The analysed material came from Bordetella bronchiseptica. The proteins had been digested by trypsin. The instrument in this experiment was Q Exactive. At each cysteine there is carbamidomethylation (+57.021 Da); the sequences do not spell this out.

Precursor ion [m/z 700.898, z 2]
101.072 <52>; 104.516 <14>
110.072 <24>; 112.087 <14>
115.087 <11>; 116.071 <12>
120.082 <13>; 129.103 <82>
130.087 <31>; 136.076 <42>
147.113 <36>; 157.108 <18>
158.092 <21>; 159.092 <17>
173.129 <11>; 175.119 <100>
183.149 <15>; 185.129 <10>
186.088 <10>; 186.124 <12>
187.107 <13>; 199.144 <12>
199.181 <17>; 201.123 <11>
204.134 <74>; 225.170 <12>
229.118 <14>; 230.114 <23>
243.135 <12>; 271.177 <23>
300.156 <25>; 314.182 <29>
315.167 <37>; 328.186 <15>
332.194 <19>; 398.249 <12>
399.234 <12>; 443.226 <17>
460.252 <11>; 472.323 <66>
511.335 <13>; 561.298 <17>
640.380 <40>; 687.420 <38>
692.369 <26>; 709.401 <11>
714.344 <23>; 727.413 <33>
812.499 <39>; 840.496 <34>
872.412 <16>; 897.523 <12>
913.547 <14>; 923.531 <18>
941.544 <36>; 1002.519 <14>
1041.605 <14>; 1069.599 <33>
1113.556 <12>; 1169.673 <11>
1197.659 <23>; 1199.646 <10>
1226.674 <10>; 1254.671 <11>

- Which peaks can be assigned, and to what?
  m/z 101.072: Imm-Q
m/z 112.087: Imm-R-NH3
m/z 129.103: y1-H2O
m/z 130.087: y1-NH3
m/z 147.113: y1
m/z 186.124: y2-H2O
m/z 187.107: y2-NH3
m/z 204.134: y2
m/z 314.182: y3-H2O
m/z 315.167: y3-NH3
m/z 332.194: y3
m/z 398.249: b4
m/z 443.226: y4-NH3
m/z 460.252: y4
m/z 511.335: b5
m/z 561.298: y5
m/z 640.380: b6
m/z 709.401: b7-H2O
m/z 727.413: b7
m/z 812.499: a8
m/z 840.496: b8
m/z 913.547: a9
m/z 923.531: b9-H2O
m/z 941.544: b9
m/z 1041.605: a10
m/z 1069.599: b10
m/z 1169.673: a11
m/z 1197.659: b11
m/z 1226.674: y12-H2O
m/z 1254.671: b12

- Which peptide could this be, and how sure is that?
  1. RGAILESITQQGK - 99%
Another precursor seems to contribute: RIEAEDTGVAALR [z=2] - y1 175.119, b3 399.234, y7 687.420, b6 714.344, b8 872.412, y10 1002.519, b11 1113.556